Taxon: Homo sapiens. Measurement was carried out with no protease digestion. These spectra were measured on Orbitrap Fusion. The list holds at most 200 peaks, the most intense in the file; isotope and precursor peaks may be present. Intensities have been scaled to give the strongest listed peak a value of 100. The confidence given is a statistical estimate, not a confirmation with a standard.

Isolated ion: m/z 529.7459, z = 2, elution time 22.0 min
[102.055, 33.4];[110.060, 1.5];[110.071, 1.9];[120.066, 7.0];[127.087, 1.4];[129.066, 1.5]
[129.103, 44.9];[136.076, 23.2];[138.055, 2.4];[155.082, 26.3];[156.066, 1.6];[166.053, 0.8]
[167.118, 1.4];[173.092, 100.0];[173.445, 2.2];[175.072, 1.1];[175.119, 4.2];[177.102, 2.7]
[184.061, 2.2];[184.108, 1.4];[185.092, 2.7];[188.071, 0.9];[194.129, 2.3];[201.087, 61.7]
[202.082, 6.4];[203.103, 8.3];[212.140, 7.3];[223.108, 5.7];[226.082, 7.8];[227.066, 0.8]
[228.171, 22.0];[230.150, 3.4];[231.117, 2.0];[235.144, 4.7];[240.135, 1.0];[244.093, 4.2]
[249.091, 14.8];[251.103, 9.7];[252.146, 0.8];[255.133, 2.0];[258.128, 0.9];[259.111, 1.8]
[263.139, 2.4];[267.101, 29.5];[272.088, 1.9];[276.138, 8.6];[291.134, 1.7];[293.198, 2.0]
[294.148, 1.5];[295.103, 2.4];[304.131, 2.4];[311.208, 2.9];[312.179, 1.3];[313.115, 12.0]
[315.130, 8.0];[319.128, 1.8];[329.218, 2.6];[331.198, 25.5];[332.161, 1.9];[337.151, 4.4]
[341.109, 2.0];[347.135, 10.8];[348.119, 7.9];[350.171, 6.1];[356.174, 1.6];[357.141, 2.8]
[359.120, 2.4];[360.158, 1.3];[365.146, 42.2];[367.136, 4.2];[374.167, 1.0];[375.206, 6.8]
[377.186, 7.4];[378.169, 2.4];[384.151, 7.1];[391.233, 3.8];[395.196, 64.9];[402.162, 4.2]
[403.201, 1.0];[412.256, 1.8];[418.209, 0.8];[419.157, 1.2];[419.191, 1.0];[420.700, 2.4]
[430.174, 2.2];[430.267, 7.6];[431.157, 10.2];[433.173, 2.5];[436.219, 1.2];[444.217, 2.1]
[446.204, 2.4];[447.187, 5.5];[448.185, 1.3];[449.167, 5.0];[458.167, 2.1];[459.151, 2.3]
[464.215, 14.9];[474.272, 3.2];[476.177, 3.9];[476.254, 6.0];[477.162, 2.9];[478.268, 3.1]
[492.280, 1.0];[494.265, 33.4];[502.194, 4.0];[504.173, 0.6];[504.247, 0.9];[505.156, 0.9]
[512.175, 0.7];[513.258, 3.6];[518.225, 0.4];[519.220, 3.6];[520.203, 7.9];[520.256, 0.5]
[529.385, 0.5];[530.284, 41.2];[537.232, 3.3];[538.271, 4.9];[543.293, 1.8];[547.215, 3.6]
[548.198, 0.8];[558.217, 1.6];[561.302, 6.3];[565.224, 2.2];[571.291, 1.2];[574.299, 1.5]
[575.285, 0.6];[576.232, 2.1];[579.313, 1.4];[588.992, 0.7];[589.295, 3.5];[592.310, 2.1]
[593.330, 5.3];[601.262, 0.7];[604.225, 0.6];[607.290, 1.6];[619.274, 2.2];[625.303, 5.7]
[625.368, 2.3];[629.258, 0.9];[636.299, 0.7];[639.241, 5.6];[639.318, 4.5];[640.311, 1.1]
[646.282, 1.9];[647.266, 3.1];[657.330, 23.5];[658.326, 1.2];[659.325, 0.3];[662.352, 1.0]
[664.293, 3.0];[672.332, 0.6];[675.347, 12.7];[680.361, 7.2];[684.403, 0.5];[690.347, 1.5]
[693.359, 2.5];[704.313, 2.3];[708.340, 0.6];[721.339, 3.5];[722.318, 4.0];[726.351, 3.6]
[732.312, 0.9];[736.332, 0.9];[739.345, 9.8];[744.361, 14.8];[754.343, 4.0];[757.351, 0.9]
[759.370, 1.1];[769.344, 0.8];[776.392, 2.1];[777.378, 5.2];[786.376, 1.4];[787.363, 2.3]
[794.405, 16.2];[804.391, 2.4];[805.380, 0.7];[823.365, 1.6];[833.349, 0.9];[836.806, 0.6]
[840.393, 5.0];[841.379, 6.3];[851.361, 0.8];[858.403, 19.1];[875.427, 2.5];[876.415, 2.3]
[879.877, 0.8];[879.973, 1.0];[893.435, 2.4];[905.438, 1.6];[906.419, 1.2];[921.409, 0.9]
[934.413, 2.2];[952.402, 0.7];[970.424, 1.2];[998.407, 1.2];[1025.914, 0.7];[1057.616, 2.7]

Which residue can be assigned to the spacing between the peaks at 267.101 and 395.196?
The peaks are 128.095 apart, matching lysine (K) with residue mass 128.095.

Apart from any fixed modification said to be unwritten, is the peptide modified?
Reportable modification: yes; oxidation on M8.

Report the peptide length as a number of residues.
The peptide is 9 residues long.

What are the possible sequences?
AENSYVKM[Oxidation]T 0.99

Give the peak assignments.
mz,ion
102.055,y1-H2O
120.066,y1
136.076,immonium Y
173.092,a2
201.087,b2
202.082,NS internal
203.103,y2-CH4SO
223.108,SY-CO internal
226.082,EN-H2O internal
228.171,VK internal
235.144,YV-CO internal
244.093,EN internal
249.091,y2-H2O
251.103,SY internal
263.139,YV internal
267.101,y2
276.138,KM[Oxidation] internal
315.130,b3
331.198,y3-CH4SO
332.161,SYV-H2O internal
347.135,NSY-H2O internal
350.171,SYV internal
365.146,NSY internal
374.167,a4
375.206,VKM[Oxidation] internal
377.186,y3-H2O
378.169,y3-NH3
384.151,b4-H2O
391.233,YVK internal
395.196,y3
402.162,b4
420.700,y7-H2O++
430.267,y4-CH4SO
464.215,NSYV internal
476.254,y4-H2O
478.268,SYVK internal
494.265,y4
537.232,a5
538.271,YVKM[Oxidation] internal
547.215,b5-H2O
548.198,b5-NH3
565.224,b5
593.330,y5-CH4SO
636.299,a6
639.318,y5-H2O
646.282,b6-H2O
647.266,b6-NH3
657.330,y5
664.293,b6
680.361,y6-CH4SO
726.351,y6-H2O
744.361,y6
794.405,y7-CH4SO
840.393,y7-H2O
841.379,y7-NH3
858.403,y7
875.427,b8-CH4SO
921.409,b8-H2O
970.424,y8-NH3

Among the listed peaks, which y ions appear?
y1, y2, y3, y4, y5, y6 and y7.

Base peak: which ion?
The signal at m/z 173.092 is annotated a2: the first 2 residues (AE), charge 1+, minus CO.